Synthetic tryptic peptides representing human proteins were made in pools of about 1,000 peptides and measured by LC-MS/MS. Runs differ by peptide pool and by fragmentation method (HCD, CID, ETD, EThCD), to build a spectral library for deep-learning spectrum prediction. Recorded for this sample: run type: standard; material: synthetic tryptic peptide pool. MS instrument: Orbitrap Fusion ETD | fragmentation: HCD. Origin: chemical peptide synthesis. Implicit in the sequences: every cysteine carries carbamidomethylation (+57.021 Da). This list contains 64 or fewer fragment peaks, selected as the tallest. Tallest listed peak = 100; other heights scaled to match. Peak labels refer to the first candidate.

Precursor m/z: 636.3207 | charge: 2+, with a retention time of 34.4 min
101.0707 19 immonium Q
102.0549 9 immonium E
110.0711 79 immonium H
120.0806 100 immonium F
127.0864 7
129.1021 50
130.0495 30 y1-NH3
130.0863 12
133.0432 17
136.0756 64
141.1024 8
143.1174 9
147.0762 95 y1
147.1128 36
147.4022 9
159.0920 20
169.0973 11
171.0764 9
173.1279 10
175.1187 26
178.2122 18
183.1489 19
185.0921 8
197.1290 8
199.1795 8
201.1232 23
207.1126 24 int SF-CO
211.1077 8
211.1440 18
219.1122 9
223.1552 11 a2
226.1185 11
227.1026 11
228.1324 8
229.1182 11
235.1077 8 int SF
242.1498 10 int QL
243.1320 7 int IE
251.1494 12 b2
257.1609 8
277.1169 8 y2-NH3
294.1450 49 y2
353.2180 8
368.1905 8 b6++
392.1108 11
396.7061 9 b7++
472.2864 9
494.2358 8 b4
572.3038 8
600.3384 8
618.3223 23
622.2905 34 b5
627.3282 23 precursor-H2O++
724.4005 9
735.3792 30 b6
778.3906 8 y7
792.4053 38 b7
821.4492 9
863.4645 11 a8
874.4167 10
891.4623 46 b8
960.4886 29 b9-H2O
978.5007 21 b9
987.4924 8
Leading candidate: HIENQLGVSFQ
Estimated probability: 0.99
Modified residues: none | Formula: C56H86N16O18 | Theoretical neutral mass: 1270.6306 Da | Precursor mass error: -2.9 ppm | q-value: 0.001 | Order not fixed by the main ion series: H1-I2, E3-N4